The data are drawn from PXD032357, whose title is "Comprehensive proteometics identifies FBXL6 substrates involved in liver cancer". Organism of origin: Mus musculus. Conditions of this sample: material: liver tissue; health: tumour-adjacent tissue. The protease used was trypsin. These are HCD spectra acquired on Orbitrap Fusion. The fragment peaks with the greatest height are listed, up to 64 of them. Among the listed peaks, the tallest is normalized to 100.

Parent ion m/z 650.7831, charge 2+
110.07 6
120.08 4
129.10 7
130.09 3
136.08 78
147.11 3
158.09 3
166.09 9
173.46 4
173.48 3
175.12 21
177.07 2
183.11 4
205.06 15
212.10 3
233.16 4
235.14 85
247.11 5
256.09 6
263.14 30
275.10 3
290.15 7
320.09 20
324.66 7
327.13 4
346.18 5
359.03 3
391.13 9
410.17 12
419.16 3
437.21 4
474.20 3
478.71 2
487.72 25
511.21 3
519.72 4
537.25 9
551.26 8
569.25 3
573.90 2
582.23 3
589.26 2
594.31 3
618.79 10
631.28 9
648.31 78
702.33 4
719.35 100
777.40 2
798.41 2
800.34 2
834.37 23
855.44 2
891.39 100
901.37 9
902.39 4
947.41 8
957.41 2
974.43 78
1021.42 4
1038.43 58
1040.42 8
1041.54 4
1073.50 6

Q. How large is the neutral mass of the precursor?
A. Multiplying (m/z − 1.00728) by 2 gives a neutral mass of 1299.552 Da.

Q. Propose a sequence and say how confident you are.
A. YVM(+15.99)GDAPNFDR (prob. 99%)

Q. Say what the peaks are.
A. 175.12 = y_1+, 290.15 = y_2+, 437.21 = y_3+, 551.26 = y_4+, 648.31 = y_5+, 324.66 = y_5++, 719.35 = y_6+, 834.37 = y_7+, 891.39 = y_8+, 1038.43 = y_9+, 519.72 = y_9++, 569.25 = y_10++, 263.14 = b_2+, 410.17 = b_3+, 582.23 = b_5+, 158.09 = y_1-NH3+, 631.28 = y_5-NH3+, 974.43 = y_9-CH4SO+, 487.72 = y_9-CH4SO++, 1073.50 = y_10-CH4SO+, 537.25 = y_10-CH4SO++, 346.18 = b_3-CH4SO+, 589.26 = b_6-CH4SO+, 235.14 = a_2+, 618.79 = parent-CH4SO++, 177.07 = int. M(+15.99)G-CO, 205.06 = int. M(+15.99)G, 212.10 = int. PN, 247.11 = int. VM(+15.99), 320.09 = int. M(+15.99)GD, 391.13 = int. M(+15.99)GDA, 419.16 = int. VM(+15.99)GD, 474.20 = int. PNFD, 120.08 = immonium F, 136.08 = immonium Y